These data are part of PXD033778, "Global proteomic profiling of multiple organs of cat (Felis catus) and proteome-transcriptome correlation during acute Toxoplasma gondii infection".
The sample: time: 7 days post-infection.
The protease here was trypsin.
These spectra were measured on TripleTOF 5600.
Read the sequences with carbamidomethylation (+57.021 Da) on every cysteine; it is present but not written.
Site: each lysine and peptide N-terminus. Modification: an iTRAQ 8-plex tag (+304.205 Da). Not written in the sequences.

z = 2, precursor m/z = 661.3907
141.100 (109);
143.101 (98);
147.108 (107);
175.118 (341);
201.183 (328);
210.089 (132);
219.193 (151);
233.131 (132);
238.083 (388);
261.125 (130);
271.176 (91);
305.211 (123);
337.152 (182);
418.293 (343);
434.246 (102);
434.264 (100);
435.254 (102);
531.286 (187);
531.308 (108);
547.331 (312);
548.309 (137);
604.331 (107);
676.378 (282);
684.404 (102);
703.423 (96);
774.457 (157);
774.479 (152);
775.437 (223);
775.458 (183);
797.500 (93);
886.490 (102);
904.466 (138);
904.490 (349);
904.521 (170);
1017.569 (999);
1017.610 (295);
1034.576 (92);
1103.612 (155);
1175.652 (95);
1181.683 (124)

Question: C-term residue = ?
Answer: Arginine [R].

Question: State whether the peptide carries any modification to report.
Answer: No, none.

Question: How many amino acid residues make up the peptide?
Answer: Its length is 9 residues.

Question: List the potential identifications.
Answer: LEVGAPYLR
Est. probability: 0.99
Could also be: none

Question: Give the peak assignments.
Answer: y1 at 175.118, y4 at 548.309, y6 at 676.378, y7 at 775.437, y8 at 904.490, b1 at 418.293, b2 at 547.331, b4 at 703.423, b5 at 774.457, b7 at 1034.576, y2-NH3 at 271.176, y3-NH3 at 434.246, y4-NH3 at 531.286, y8-H2O at 886.490, tag ion at 305.211

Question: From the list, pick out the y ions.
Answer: y1, y4, y6, y7 and y8.

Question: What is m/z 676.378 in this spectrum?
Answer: m/z 676.378 corresponds to y6, i.e. the last 6 residues (GAPYLR), charge 1+.